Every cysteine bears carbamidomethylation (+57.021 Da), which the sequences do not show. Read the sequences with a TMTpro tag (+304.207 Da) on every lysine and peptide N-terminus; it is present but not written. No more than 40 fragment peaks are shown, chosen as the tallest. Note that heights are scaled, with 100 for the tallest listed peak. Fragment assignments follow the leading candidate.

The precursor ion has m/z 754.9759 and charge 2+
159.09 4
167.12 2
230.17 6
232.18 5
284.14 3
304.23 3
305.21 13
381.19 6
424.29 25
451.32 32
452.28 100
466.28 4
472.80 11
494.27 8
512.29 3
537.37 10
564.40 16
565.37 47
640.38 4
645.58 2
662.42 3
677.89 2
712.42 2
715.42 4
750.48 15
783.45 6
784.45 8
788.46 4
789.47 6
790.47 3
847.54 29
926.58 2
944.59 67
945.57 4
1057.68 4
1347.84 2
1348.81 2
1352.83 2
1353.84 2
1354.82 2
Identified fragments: 451.32 y1 +K | 564.40 y2 +L | 750.48 y3 +W | 847.54 y4 +P | 944.59 y5 +P | 472.80 y5^2+ | 1057.68 y6 +I | 452.28 b1 +F | 565.37 b2 +I | 662.42 b3 +P | 424.29 a1 | 537.37 a2 | 284.14 int(PW) | 381.19 int(PPW) | 494.27 int(IPPW) | 159.09 imm(W) | 305.21 cleaved tag
Matches:
1. FIPPWLK [near certain]
Mods: only the fixed ones
Elemental formula: C64[13C]14H119N11[15N]4O14
Mass error: -2.6 ppm
Matched intensity: 83%
Cleavages seen: 6 of 6
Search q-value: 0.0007
Source protein: Band 4.1-like protein 2 (EPB41L2, O43491)
Protein's organism: Homo sapiens
Order not shown by the fragments: none

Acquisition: The sample was obtained from Homo sapiens. Conditions of this sample: run type: fraction series; material: spinal cord tissue; extract: high-pH reversed-phase peptide fraction; fraction: 60. Proteins were proteolysed with trypsin. Acquisition: HCD on Orbitrap Astral.